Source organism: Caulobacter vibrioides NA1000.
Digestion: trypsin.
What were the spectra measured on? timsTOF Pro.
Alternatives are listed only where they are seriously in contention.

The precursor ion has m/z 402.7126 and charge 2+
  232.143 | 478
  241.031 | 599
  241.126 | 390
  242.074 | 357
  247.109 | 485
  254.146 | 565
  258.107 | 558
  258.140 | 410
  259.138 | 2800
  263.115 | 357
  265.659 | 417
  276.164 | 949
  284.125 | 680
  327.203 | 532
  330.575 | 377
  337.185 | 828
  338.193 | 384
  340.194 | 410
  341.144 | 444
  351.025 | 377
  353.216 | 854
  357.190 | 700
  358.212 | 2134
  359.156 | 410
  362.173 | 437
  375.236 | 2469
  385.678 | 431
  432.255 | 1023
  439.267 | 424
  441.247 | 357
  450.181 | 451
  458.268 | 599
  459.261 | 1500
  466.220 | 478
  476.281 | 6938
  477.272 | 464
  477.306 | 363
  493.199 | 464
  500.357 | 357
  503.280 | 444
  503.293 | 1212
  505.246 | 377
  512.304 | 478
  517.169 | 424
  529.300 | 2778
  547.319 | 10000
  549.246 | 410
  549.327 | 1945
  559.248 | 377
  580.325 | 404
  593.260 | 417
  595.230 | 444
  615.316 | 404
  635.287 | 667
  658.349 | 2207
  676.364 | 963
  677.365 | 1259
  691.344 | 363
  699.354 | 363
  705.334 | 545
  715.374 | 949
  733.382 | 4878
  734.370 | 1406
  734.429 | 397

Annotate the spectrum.
258.107 b3, 259.138 y2-NH3, 276.164 y2, 358.212 y3-NH3, 359.156 int(GEAT), 375.236 y3, 458.268 y4-H2O, 459.261 y4-NH3, 476.281 y4, 547.319 y5, 658.349 y6-H2O, 676.364 y6, 715.374 y7-H2O, 733.382 y7

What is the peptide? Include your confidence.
{"AGEATVTR": 0.99}